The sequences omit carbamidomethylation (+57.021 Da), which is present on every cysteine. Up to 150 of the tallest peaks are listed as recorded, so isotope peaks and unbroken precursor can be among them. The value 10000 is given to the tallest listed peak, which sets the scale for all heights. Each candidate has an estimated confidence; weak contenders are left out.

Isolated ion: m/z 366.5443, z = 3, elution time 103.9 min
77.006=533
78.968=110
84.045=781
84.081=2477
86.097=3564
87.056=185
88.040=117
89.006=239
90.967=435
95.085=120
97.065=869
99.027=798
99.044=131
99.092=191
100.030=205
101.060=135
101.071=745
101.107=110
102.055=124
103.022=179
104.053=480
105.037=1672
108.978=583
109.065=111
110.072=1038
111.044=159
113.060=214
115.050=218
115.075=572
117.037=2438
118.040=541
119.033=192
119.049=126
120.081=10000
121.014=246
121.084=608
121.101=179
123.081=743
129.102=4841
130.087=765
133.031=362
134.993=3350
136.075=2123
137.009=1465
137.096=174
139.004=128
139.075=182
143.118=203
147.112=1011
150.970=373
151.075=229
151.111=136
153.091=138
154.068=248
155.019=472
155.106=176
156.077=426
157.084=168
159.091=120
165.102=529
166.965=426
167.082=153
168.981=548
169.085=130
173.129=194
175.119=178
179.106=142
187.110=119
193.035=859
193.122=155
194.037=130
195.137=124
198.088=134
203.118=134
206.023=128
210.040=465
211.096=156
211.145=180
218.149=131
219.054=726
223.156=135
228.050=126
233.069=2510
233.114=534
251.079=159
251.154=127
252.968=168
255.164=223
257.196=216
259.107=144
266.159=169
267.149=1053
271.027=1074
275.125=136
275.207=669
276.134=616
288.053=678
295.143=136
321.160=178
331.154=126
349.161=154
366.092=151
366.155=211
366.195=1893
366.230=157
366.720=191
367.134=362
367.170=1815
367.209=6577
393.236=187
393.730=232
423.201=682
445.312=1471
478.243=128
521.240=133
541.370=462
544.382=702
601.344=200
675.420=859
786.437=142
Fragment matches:
mz,ion
147.112,y1 +K
275.207,y2 +K
445.312,y4 +GL
223.156,y4++
544.382,y5 +V
675.420,y6 +M
295.143,b2 +FF
423.201,b3 +Q
129.102,y1-H2O
130.087,y1-NH3
257.196,y2-H2O
393.730,y7-NH3++
267.149,a2
84.045,Q-NH3 immonium
84.081,K-NH3 immonium
86.097,L/I immonium
101.071,Q immonium
101.107,K immonium
104.053,M immonium
120.081,F immonium
121.084,F immonium 13C
ID: FFQMVGLKK
How sure: 0.99
Lower-ranked matches: none
Calculated mass: 1096.6103 Da | Bond coverage: 6 of 8 | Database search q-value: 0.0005 | Order not shown by the fragments: G6-L7

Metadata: Organisms in this study: Macaca mulatta and Rattus norvegicus. Digest: trypsin. The mass spectrometer used for acquisition was Q Exactive.